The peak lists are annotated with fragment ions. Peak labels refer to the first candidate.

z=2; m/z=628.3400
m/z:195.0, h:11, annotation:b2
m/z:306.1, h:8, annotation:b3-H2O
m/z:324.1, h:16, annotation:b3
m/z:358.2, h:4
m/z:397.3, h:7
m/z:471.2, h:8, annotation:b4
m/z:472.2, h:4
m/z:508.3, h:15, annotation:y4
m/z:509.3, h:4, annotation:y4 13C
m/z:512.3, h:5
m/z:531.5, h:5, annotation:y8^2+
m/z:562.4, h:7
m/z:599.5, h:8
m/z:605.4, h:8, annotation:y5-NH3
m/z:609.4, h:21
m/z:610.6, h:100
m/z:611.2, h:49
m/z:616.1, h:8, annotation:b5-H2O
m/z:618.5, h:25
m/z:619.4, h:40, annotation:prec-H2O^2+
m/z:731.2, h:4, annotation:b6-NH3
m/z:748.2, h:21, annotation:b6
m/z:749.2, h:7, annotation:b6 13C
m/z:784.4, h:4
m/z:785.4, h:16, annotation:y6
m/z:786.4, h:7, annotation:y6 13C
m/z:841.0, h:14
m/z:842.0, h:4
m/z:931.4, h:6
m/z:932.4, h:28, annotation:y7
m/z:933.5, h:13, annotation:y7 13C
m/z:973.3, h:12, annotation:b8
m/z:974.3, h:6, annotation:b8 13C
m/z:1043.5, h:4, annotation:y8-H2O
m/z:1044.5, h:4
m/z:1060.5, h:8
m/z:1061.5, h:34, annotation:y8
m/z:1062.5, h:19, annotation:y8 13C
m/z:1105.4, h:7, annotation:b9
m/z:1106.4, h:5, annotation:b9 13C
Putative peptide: GHEFYNPQK(+4.03)K(+4.03) [0.99]
Mods: a SILAC label on K9 and a SILAC label on K10
Formula: C57H74[2H]8N16O16
Calculated monoisotopic mass: 1254.6597 Da
Protein: mRNA export factor RAE1 (RAE1, P78406)
Protein positions: 341-350
Organism: Homo sapiens
Precursor neutral mass: 1254.665 Da

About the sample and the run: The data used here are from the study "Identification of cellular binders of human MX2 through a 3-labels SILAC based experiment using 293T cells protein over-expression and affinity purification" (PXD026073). Taxonomy: Homo sapiens. Experimental condition: strain: 293T; material: cell lysate; extract: streptavidin affinity purification. The digest was prepared with trypsin. For these measurements the instrument was LTQ Orbitrap Velos. Fragments were measured at unit resolution, so match them within 0.5 m/z.